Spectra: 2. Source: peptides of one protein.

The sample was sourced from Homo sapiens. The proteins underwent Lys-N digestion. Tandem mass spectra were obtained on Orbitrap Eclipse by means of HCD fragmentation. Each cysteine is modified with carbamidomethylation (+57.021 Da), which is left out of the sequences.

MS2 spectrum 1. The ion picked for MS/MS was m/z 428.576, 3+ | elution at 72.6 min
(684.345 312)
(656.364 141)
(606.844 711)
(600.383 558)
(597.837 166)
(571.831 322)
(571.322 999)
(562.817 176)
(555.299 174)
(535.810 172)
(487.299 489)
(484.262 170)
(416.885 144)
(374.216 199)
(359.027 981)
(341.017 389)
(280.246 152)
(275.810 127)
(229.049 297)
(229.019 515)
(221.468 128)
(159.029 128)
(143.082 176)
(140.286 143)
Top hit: AAARNAELLRQA
Confidence: 0.99
Other contenders: none
Peak identities: 571.322 = y10^2 | 606.844 = y11^2 | 600.383 = y5 | 487.299 = y4 | 684.345 = b7 | 374.216 = y3 | 143.082 = b2 | 562.817 = y10-NH3^2 | 555.299 = b6 | 535.810 = y9^2 | 484.262 = b5 | 597.837 = b11^2

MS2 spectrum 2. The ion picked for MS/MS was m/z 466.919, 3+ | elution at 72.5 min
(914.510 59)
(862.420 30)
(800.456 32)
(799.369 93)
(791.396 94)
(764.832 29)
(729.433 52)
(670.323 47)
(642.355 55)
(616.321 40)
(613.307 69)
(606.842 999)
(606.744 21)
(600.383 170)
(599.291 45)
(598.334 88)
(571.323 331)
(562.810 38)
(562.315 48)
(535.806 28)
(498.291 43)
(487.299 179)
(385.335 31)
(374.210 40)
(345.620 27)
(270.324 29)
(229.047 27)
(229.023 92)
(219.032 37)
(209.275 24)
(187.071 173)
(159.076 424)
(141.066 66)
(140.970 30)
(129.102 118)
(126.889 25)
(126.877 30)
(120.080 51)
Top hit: DAAARNAELLRQA
Confidence: 0.99
Other contenders: none
Peak identities: 606.842 = y11^2 | 159.076 = a2 | 571.323 = y10^2 | 487.299 = y4 | 187.071 = b2 | 600.383 = y5 | 799.369 = b8 | 598.334 = y11-NH3^2 | 914.510 = y8 | 642.355 = y12^2 | 729.433 = y6 | 562.315 = y10-H2O^2 | 670.323 = b7 | 599.291 = b6 | 374.210 = y3 | 562.810 = y10-NH3^2 | 800.456 = y7 | 535.806 = y9^2

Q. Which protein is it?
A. Glial fibrillary acidic protein (GFAP, P14136).

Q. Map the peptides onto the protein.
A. DAAARNAELLRQA (266-278), AAARNAELLRQA (267-278).

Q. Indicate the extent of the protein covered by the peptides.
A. 13 of 432 residues; coverage 3%.